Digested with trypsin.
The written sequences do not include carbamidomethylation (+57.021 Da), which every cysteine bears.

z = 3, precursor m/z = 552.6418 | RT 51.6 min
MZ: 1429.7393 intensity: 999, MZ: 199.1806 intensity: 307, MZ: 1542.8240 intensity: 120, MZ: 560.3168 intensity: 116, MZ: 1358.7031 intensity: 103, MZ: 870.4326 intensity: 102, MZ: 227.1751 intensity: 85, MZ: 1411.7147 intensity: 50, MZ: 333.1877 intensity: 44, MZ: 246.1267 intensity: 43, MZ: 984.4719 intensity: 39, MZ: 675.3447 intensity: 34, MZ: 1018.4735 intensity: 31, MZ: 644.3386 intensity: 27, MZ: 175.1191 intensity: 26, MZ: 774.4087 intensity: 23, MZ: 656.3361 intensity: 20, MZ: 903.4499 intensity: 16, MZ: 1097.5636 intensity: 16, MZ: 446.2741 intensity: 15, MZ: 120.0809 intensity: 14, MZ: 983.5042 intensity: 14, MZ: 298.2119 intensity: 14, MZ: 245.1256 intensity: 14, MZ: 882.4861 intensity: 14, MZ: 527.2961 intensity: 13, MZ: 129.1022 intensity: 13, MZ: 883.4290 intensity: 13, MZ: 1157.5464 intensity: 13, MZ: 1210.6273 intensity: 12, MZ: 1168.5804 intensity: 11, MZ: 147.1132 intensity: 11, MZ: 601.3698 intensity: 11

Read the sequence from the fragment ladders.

Charge 3+ and m/z 552.6418 put the neutral mass of the precursor at 1654.904 Da.

The y ladder begins at 19.018 (water plus a proton) and is read from the C-terminus:
y1 175.1191: +156.1013 = R
y3 333.1877: +158.0686 = maybe A + S, or G + T; order not shown
y4 446.2741: +113.0864 = L/I
y5 560.3168: +114.0427 = N
y6 675.3447: +115.0279 = D
y7 774.4087: +99.0640 = V
y8 903.4499: +129.0412 = E
y9 1018.4735: +115.0236 = D
y? 1358.7031: +340.2296 = a stretch of undetermined residues
y? 1429.7393: +71.0362 = A
y? 1542.8240: +113.0847 = L/I
Going from the last y ion to the whole peptide (MH+): 113.09 = L/I

b ladder, read from the N-terminal end, beginning with a proton (1.007):
b2 227.1751: +226.1678 = possibly L/I + L/I
b3 298.2119: +71.0368 = A
b? 1210.6273: +912.4154 = a stretch of undetermined residues

Sequence with mass gaps: LLA[340.2296]DEVDNL[158.0686]R. L stands for leucine or isoleucine, which have the same mass.

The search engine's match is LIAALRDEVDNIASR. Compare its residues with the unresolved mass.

340.2296: ALR, 340.222 by calculation
158.0686: AS, 158.069 by calculation
Whole peptide: calculated 1654.900 Da, measured 1654.904.

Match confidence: 99%
Ions assigned: 175.1191 y1+ | 333.1877 y3+ | 446.2741 y4+ | 560.3168 y5+ | 675.3447 y6+ | 774.4087 y7+ | 903.4499 y8+ | 1018.4735 y9+ | 644.3386 y11++ | 1358.7031 y12+ | 1429.7393 y13+ | 1542.8240 y14+ | 227.1751 b2+ | 298.2119 b3+ | 1210.6273 b11+ | 245.1256 y2-NH3+ | 1157.5464 y10-NH3+ | 1411.7147 y13-H2O+ | 199.1806 a2+